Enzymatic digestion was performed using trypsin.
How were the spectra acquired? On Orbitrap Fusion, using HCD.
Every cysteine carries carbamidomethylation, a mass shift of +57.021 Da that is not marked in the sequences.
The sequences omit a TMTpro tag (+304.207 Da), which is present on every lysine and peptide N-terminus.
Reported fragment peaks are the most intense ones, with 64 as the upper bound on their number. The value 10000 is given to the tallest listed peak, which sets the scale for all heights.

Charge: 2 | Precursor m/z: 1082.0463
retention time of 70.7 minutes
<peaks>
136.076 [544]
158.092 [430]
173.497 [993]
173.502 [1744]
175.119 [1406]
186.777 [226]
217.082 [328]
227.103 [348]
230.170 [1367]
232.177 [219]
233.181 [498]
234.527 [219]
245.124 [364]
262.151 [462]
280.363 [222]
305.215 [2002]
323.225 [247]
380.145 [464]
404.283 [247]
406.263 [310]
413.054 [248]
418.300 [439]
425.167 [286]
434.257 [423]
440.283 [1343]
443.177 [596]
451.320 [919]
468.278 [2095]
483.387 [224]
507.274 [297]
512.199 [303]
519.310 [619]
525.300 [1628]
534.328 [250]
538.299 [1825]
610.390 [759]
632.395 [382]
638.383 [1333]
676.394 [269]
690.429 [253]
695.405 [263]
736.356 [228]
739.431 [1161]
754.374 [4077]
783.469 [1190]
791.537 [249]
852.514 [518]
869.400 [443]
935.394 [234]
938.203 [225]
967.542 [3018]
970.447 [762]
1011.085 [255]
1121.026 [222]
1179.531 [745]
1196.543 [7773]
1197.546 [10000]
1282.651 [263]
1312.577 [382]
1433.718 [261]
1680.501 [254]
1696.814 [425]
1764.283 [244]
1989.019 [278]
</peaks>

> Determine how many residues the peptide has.
16 residues in total.

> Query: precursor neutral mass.
2162.078 Da, i.e. (m/z − 1.00728) × 2.

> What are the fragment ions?
y(10) M+1 at 1197.546, y(10) at 1196.543, y(6) at 754.374, b(6) at 967.542, b(1) at 468.278, whole tag at 305.215, y(4) at 538.299, b(2) at 525.300, y(1) at 175.119, a(1) at 440.283, b(3) at 638.383, b(4) at 739.431, y(8) at 970.447, a(3) at 610.390, int(DPET) at 443.177, imm(Y) at 136.076, b(5) at 852.514, int(SEY) at 380.145, y(2) at 262.151, y(7) at 869.400, y(1)-NH3 at 158.092, y(2)-NH3 at 245.124, int(PE) at 227.103, int(TD) at 217.082, y(6)-H2O at 736.356

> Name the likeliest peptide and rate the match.
  YGLTLDPETDSEYLSR 0.99

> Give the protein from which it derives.
Supervillin (Svil, A0A8I6GFU3), residues 201 to 216.

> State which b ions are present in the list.
b1, b2, b3, b4, b5 and b6.

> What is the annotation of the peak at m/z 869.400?
Peak at m/z 869.400, assigned y(7): the last 7 residues (DSEYLSR), charge 1+.

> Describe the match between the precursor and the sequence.
Against the calculated m/z of 1082.0425, the error is +3.5 ppm.